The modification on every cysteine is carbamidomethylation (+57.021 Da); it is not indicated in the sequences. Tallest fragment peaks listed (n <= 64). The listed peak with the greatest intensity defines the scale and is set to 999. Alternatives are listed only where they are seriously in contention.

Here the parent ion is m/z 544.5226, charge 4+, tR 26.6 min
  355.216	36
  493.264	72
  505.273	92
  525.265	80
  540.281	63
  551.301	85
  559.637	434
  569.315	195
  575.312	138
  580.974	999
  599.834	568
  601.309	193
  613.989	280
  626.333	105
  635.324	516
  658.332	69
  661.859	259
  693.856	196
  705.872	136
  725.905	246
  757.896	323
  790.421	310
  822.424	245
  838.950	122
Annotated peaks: 601.309 y11^2, 658.332 y12^2 +N, 693.856 y13^2 +A, 757.896 y14^2 +K, 822.424 y15^2 +E, 580.974 y16^3 +P, 635.324 y17^3 +Y, 569.315 y11-64^2, 626.333 y12-64^2, 661.859 y13-64^2, 725.905 y14-64^2, 790.421 y15-64^2, 540.281 internal-PEKAN
Sequence: DGVYPEKANPGREGVGLNM[Oxidation]R
Estimated confidence: 90%
Modifications: oxidation on M19; Molecular formula: C91H147N29O31S; Mass error: +3.4 ppm; Explained intensity: 65%; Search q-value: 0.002; Residues the ladder does not order: D1-V3, P10-R20

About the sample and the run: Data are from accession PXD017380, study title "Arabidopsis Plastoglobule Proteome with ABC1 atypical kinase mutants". The specimen is from Arabidopsis thaliana. The enzyme used for digestion was trypsin. These spectra were measured on Q Exactive.